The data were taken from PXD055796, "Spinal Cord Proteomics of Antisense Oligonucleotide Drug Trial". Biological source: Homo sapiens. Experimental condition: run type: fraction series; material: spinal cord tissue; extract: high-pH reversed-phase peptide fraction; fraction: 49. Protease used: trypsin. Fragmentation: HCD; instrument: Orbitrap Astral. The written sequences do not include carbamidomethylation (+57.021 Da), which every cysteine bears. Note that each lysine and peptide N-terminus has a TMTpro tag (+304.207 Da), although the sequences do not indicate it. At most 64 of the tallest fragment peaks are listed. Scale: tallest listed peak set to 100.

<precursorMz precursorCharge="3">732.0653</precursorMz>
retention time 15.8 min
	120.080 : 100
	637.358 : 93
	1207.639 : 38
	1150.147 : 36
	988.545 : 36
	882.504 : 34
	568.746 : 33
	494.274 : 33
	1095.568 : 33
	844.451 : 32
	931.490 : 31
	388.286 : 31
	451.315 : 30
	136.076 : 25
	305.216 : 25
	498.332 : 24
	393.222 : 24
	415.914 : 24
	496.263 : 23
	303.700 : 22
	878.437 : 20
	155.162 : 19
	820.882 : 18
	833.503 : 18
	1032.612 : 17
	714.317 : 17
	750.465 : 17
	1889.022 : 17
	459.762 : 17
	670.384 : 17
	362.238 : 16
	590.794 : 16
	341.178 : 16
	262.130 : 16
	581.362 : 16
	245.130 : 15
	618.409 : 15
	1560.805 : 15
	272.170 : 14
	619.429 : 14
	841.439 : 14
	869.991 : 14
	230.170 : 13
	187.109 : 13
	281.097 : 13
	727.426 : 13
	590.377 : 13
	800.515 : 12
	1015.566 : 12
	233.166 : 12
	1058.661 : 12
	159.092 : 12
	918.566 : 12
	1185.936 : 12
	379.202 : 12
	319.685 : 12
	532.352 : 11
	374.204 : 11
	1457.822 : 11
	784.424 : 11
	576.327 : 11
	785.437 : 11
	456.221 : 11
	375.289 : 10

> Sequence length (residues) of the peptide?
The peptide is 12 residues long.

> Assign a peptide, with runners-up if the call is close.
GFQFFYLPYFEK
Assignment confidence: 99%

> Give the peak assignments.
y1 at 451.315 | y3 at 727.426 | y5^2 at 494.274 | b1 at 362.238 | b3 at 637.358 | b4 at 784.424 | b5 at 931.490 | b7 at 1207.639 | YLP internal at 374.204 | immonium F at 120.080 | immonium Y at 136.076

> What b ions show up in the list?
b1, b3, b4, b5 and b7.

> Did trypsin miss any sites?
No, none.

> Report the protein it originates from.
Transmembrane protein 134 (TMEM134, Q9H6X4), residues 184 to 195.

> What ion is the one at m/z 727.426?
m/z 727.426 is due to y3, that is, the last 3 residues (FEK), charge 1+.